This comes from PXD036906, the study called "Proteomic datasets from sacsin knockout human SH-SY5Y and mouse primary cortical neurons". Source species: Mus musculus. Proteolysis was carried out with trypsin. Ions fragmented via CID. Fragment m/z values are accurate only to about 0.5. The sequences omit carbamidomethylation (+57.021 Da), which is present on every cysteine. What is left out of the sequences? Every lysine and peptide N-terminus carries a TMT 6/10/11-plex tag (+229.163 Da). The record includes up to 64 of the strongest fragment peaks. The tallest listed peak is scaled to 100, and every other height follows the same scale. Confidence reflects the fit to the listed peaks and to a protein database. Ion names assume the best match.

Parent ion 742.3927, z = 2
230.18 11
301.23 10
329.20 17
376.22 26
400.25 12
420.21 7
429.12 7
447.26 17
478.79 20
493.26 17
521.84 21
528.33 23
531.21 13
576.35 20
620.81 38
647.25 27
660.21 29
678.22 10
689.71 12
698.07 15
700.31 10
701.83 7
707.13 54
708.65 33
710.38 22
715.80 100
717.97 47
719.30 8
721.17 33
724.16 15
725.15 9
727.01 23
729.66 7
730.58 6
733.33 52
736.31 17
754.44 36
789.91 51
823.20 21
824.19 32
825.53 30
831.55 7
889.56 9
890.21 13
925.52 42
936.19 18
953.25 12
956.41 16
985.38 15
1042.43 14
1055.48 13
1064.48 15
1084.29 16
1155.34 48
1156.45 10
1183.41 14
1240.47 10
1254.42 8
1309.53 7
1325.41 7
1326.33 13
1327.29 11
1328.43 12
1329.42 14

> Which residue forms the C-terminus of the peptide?
R (arginine).

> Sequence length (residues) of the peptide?
It has 11 residues.

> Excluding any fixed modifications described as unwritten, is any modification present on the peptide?
The answer is no.

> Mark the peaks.
420.21: y(4), 824.19: y(7), 953.25: y(8), 1084.29: y(9), 1155.34: y(10), 531.21: b(3), 660.21: b(4), 823.20: b(5), 1064.48: b(7), 1309.53: b(10), 936.19: b(6) or y(8)-NH3, 733.33: precursor-H2O²⁺, 1156.45: y(10) 13C

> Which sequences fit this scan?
{"VAMEYLQSASR": "99%"}

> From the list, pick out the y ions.
y4, y7, y8, y9 and y10.